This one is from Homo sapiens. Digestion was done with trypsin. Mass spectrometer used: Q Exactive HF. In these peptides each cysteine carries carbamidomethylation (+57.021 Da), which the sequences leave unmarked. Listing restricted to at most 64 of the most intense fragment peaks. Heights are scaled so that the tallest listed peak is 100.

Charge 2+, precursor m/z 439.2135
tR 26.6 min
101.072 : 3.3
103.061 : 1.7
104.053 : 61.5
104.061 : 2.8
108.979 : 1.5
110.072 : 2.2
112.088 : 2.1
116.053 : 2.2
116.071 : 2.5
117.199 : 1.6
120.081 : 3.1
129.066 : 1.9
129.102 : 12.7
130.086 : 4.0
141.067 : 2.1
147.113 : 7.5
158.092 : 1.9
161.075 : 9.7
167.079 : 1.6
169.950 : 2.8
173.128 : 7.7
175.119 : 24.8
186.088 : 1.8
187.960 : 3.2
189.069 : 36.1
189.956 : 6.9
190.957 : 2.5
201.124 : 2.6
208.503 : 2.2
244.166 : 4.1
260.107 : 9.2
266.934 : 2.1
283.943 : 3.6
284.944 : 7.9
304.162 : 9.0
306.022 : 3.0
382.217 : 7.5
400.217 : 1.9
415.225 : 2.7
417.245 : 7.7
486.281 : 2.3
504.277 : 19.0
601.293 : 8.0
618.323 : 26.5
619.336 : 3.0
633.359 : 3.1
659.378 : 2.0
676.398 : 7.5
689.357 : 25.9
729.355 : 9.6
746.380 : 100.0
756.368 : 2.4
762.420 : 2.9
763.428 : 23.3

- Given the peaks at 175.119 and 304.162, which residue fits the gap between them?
  Observed 129.043, residue mass 129.043, matched to glutamate (E).

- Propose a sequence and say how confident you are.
  MGANSLER
Certainty: 99%

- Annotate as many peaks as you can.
  101.072 = internal GA-CO; 104.053 = imm(M); 112.088 = imm(R-NH3); 129.066 = internal GA; 158.092 = y1-NH3; 161.075 = a2; 173.128 = internal SL-CO; 175.119 = y1; 186.088 = internal AN; 189.069 = b2; 201.124 = internal SL; 260.107 = b3; 304.162 = y2; 400.217 = y3-NH3; 417.245 = y3; 504.277 = y4; 601.293 = y5-NH3; 618.323 = y5; 689.357 = y6; 729.355 = y7-NH3; 746.380 = y7

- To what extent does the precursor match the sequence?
  The m/z should be 439.2135 in theory, so the error is +0.1 ppm.

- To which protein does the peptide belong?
  Heterogeneous nuclear ribonucleoprotein M (HNRNPM, P52272), residues 571 to 578.

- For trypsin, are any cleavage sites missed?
  Zero.

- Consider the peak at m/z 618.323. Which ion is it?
  Identity of m/z 618.323: y5 - the last 5 residues (NSLER), charge 1+.